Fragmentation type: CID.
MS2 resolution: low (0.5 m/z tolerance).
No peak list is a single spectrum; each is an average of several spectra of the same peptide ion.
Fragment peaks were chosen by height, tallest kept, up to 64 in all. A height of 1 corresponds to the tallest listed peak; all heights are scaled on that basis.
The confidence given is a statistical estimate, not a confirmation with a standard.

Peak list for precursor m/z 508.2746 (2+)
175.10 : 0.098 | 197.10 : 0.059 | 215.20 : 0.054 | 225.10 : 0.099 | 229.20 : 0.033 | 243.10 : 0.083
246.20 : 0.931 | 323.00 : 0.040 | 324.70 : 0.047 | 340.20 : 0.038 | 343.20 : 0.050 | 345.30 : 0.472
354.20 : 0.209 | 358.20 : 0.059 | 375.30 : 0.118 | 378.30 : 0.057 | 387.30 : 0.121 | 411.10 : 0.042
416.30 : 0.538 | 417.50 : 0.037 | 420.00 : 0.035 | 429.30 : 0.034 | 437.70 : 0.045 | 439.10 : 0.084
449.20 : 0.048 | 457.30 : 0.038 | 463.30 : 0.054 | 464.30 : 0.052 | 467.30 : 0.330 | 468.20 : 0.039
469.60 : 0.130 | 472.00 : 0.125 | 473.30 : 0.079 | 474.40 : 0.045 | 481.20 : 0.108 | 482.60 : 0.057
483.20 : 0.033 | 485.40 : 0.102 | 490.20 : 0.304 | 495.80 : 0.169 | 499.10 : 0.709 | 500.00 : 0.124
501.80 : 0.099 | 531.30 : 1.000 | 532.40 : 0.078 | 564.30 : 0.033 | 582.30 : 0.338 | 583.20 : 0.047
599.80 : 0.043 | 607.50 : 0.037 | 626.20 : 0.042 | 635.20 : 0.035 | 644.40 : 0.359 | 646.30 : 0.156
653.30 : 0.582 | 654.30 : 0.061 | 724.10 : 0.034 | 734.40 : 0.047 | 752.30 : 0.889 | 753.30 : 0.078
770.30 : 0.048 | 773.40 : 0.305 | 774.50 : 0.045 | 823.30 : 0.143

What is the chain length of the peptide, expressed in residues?
The peptide is 9 residues long.

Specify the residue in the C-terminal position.
Arginine, i.e. R.

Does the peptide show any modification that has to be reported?
None to report.

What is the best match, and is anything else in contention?
EIELDAVAR, probability 99%

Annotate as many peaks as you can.
531.30 = y5, 246.20 = y2, 499.10 = p-H2O++, 653.30 = b6-H2O, 416.30 = y4, 345.30 = y3, 644.40 = y6, 582.30 = b5-H2O, 467.30 = b4-H2O, 773.40 = y7, 354.20 = b3-H2O, 387.30 = y7++, 485.40 = b4, 225.10 = b2-H2O, 175.10 = y1, 243.10 = b2, 532.40 = y5 13C, 654.30 = b6-H2O 13C, 215.20 = a2, 583.20 = b5-H2O 13C, 774.50 = y7 13C, 468.20 = b4-H2O 13C, 457.30 = a4, 229.20 = y2-NH3

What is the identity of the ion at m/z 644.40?
What appears at m/z 644.40 is y6, namely the last 6 residues (LDAVAR), charge 1+.